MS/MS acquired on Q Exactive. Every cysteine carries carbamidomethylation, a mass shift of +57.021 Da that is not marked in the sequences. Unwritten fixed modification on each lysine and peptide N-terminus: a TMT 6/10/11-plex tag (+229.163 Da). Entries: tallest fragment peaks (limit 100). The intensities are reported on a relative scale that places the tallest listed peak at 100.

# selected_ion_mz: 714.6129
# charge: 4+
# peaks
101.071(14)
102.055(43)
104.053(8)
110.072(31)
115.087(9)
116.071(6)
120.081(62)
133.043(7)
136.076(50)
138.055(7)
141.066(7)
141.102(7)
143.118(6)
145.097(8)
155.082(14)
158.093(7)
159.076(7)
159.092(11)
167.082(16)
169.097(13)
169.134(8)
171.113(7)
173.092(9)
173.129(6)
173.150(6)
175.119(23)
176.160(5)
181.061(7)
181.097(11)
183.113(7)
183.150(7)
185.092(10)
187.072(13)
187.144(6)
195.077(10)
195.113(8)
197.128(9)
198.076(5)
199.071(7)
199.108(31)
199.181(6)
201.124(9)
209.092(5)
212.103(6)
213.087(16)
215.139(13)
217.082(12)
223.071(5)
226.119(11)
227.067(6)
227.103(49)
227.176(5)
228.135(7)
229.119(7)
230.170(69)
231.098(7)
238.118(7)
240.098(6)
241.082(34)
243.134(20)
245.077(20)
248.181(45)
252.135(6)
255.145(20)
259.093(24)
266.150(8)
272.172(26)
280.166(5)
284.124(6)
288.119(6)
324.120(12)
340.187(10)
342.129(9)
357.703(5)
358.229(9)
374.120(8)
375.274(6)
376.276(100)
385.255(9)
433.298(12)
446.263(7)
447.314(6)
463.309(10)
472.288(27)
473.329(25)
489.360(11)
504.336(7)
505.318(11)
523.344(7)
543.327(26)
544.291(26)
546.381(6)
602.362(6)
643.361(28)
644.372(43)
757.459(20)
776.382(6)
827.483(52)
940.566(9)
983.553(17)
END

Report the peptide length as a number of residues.
The peptide has 24 residues.

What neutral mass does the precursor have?
2854.422 Da = 4 × (m/z − 1.00728).

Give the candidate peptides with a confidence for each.
QADVALLEETADEEEPELTASLPR [secure, 99%]

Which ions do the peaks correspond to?
101.071 immonium Q; 102.055 immonium E; 158.093 y1-NH3; 175.119 y1; 228.135 y4-NH3++; 230.170 whole tag; 255.145 y2-NH3; 272.172 y2; 288.119 internal TAD; 340.187 internal PEL; 358.229 b1; 374.120 internal DEE; 385.255 y3; 472.288 y4; 543.327 y5; 544.291 b3; 643.361 b4; 644.372 y6; 757.459 y7; 827.483 b6; 940.566 b7; 983.553 y9

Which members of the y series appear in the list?
y1, y2, y3, y4, y5, y6, y7 and y9.

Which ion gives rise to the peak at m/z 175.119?
The signal at m/z 175.119 is annotated y1: the last residue (R), charge 1+.

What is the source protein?
E3 ubiquitin-protein ligase TRIM32 (TRIM32, Q13049), residues 248 to 271.

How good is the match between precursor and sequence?
The calculated m/z is 714.6144, so the error is -2.2 ppm.